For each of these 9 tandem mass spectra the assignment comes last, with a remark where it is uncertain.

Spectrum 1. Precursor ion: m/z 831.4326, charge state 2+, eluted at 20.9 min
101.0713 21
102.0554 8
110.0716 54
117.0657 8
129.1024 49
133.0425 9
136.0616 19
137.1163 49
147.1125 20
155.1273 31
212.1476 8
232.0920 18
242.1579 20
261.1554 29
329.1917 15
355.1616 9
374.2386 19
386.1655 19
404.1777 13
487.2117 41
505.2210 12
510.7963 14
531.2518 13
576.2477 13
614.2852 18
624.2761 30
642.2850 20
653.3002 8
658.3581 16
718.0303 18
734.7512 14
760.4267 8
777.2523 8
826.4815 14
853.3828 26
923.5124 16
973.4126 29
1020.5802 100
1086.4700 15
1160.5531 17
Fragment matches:
* 1020.5802 = y10
* 110.0716 = immonium H
* 129.1024 = y1-H2O
* 487.2117 = b5-H2O
* 624.2761 = b6-H2O
* 261.1554 = y2
* 101.0713 = immonium Q
* 642.2850 = b6
* 147.1125 = y1
* 386.1655 = b4-H2O
* 374.2386 = y3
* 614.2852 = a6
* 232.0920 = b2
* 1160.5531 = b12
* 826.4815 = y8
* 510.7963 = y10++
* 404.1777 = b4
* 531.2518 = b11++
* 505.2210 = b5
* 117.0657 = a1
Sequence: [Carbamidomethyl]-SSTATHPPGPAVQLNK
Chance of being right: 70%
Competing matches: none

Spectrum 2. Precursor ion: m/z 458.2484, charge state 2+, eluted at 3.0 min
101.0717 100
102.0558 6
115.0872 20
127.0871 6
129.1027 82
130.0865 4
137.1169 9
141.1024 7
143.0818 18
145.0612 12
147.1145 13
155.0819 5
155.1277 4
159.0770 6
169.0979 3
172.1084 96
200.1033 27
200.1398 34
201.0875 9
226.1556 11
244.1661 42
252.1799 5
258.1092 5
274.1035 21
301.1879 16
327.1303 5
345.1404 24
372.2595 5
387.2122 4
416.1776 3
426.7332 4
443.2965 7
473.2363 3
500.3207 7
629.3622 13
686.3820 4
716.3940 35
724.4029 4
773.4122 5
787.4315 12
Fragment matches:
* 101.0717 = a1
* 172.1084 = a2
* 129.1027 = y1-H2O
* 244.1661 = y2
* 716.3940 = y7
* 200.1398 = internal AK
* 200.1033 = b2
* 345.1404 = internal ASGE
* 274.1035 = internal SGE
* 147.1145 = y1
* 629.3622 = y6
* 787.4315 = y8
* 145.0612 = internal SG
* 226.1556 = y2-H2O
* 201.0875 = internal EA
* 443.2965 = y4
* 159.0770 = internal AS
* 102.0558 = immonium E
* 372.2595 = y3
* 258.1092 = internal GEA
* 130.0865 = y1-NH3
Sequence: [Carbamidomethyl]-AASGEAKPK
Chance of being right: 50%
Competing matches: AASGE[Carbamidomethyl]AKPK (20%)
Positional isomers that this scan does not fully resolve.

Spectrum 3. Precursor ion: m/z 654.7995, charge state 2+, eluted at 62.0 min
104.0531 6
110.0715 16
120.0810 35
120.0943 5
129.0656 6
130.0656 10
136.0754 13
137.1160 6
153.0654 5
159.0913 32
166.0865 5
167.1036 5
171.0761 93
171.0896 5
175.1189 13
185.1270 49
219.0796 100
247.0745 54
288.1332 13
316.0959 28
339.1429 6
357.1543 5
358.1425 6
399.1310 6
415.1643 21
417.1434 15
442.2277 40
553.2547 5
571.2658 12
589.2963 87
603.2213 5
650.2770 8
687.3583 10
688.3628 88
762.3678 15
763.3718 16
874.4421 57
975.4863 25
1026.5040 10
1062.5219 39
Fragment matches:
* 219.0796 = a2
* 688.3628 = y6
* 589.2963 = y5
* 874.4421 = y7
* 247.0745 = b2
* 185.1270 = y1
* 442.2277 = y4
* 1062.5219 = y9
* 120.0810 = immonium F
* 159.0913 = immonium W
* 316.0959 = b3-H2O
* 975.4863 = y8
* 417.1434 = b4-H2O
* 288.1332 = internal TW
* 129.0656 = internal GA
* 104.0531 = immonium M
* 603.2213 = b5-H2O
Sequence: DMSTWVFGAER[Label:13C(6)15N(4)]
Chance of being right: 99%
Competing matches: none

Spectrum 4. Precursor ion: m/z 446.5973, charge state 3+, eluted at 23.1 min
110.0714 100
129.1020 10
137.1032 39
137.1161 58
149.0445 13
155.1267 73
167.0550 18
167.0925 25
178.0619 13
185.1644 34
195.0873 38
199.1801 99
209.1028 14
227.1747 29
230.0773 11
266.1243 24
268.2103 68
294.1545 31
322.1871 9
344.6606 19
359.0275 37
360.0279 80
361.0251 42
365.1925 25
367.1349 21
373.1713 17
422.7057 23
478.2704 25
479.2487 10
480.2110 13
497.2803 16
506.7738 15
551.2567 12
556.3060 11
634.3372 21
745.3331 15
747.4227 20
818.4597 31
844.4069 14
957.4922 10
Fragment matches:
* 110.0714 = immonium H
* 199.1801 = a2
* 155.1267 = y1
* 268.2103 = y2
* 137.1161 = y1-H2O
* 195.0873 = internal GH
* 294.1545 = internal VGH
* 818.4597 = y7
* 227.1747 = b2
* 365.1925 = internal LHN
* 167.0925 = internal GH-CO
* 266.1243 = internal GHA
* 634.3372 = y5
* 367.1349 = internal HND
* 747.4227 = y6
* 497.2803 = y4
* 506.7738 = y9++
* 209.1028 = internal HA
* 556.3060 = y10++
* 230.0773 = internal ND
* 322.1871 = internal HAL
Sequence: ILVGHALHNDLK[Label:13C(6)15N(2)]
Chance of being right: 99%
Competing matches: none

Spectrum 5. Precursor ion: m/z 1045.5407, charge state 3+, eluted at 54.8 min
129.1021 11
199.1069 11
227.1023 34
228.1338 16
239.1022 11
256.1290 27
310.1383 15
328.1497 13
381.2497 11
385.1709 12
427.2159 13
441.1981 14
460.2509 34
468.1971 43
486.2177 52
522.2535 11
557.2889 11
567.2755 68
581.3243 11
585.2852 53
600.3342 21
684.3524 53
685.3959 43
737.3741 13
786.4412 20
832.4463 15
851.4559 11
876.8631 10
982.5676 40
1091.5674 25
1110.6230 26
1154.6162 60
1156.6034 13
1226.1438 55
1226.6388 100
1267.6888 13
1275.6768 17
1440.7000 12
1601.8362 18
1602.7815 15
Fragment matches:
* 1226.6388 = y23++ isotope
* 567.2755 = b5-H2O
* 1226.1438 = y23++
* 585.2852 = b5
* 684.3524 = b6
* 486.2177 = b4
* 685.3959 = y6
* 982.5676 = y9
* 227.1023 = internal PE
* 460.2509 = y4
* 256.1290 = b2
* 1110.6230 = y10
* 1091.5674 = y20++
* 786.4412 = y7
* 1275.6768 = y24++
* 228.1338 = a2
* 310.1383 = internal PET-H2O
* 328.1497 = internal PET
* 427.2159 = internal PETV
* 385.1709 = b3
* 199.1069 = internal PT
* 581.3243 = internal PELQI
* 557.2889 = a5
Sequence: [Carbamidomethyl]-TPETVVPTAPELQISTSTDQPVTPKPTSR
Chance of being right: 30%
Competing matches: TPE[Carbamidomethyl]TVVPTAPELQISTSTDQPVTPKPTSR (5%)
Positional isomers that this scan does not fully resolve.

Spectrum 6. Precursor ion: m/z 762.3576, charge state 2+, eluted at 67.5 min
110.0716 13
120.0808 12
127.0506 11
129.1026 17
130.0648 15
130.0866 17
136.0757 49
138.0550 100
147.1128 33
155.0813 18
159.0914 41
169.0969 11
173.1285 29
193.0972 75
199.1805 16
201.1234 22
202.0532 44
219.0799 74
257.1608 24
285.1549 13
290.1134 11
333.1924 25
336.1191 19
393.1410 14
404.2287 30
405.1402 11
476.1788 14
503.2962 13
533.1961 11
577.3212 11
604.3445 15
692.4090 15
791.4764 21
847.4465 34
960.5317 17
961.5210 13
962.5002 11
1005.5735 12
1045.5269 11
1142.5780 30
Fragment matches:
* 219.0799 = b2
* 136.0757 = immonium Y
* 1142.5780 = y9
* 155.0813 = b2-CH4SO
* 120.0808 = immonium F
* 1045.5269 = y8
* 577.3212 = y4
Sequence: AM[Oxidation]YPGTFYFQFK[Label:13C(6)15N(2)]
Chance of being right: 60%
Competing matches: none

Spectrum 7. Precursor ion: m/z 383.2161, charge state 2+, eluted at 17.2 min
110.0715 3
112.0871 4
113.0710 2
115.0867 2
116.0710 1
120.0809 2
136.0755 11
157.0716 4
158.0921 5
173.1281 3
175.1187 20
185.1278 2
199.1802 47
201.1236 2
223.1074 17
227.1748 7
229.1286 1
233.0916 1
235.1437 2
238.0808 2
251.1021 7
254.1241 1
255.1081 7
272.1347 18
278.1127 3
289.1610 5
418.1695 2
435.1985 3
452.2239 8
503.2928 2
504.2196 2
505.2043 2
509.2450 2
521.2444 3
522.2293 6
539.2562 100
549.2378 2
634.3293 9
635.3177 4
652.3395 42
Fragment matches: no assignments
Sequence: none found

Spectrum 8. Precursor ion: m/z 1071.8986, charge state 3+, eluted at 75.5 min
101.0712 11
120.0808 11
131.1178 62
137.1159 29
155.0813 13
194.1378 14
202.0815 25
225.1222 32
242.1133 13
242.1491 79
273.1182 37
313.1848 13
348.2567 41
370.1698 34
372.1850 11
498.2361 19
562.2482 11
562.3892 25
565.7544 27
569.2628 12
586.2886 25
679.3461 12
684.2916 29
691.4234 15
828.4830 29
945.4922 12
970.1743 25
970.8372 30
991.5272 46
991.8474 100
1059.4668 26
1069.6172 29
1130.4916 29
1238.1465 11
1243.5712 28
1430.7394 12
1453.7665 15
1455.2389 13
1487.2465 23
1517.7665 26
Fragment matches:
* 242.1491 = b2
* 348.2567 = y3
* 273.1182 = internal GSQ
* 370.1698 = internal QPGS
* 225.1222 = b2-NH3
* 137.1159 = y1-H2O
* 828.4830 = y7
* 1069.6172 = y9
* 1517.7665 = y13
* 562.3892 = y5
* 691.4234 = y6
* 242.1133 = internal PGS
* 1430.7394 = y12
* 569.2628 = internal PGSQQA
* 120.0808 = immonium F
* 1238.1465 = y22++
* 101.0712 = immonium Q
Sequence: IQPGSQQADFLDALIVSM[Oxidation]DVIQHETIGK[Label:13C(6)15N(2)]K[Label:13C(6)15N(2)]
Chance of being right: 90%
Competing matches: none

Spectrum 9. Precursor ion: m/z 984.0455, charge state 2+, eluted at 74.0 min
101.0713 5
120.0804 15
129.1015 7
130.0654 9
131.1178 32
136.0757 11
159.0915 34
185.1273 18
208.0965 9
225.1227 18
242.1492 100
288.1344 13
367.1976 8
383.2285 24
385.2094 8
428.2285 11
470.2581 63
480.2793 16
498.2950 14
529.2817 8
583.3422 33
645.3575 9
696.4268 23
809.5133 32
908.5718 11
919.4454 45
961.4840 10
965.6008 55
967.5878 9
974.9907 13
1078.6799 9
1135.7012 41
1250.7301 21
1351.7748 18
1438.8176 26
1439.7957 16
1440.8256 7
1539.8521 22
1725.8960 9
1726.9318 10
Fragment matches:
* 242.1492 = b2
* 470.2581 = y4
* 965.6008 = y9
* 1135.7012 = y11
* 159.0915 = immonium W
* 583.3422 = y5
* 809.5133 = y7
* 1438.8176 = y14
* 383.2285 = y3
* 696.4268 = y6
* 1539.8521 = y15
* 1250.7301 = y12
* 225.1227 = b2-NH3
* 185.1273 = y1
* 1351.7748 = y13
* 288.1344 = internal WT
* 908.5718 = y8
* 428.2285 = b3
* 1078.6799 = y10
* 529.2817 = b4
* 101.0713 = immonium Q
Sequence: LQWTSTDGLGVLIISPTR[Label:13C(6)15N(4)]
Chance of being right: 99%
Competing matches: none

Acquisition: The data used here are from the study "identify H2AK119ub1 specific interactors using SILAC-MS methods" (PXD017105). organism=Homo sapiens. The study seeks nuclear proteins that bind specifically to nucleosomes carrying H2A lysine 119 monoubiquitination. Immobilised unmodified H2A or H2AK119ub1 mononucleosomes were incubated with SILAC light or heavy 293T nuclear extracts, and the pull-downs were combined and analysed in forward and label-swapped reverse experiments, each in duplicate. Sample details: strain: HEK293T; material: nuclear extract pull-down; extract: mononucleosome pull-down, in-gel digest; bait: H2AK119ub1 mononucleosome and unmodified H2A mononucleosome mixed. Protease used: trypsin. The peptide ions were fragmented by HCD; the mass spectrometer was Q Exactive.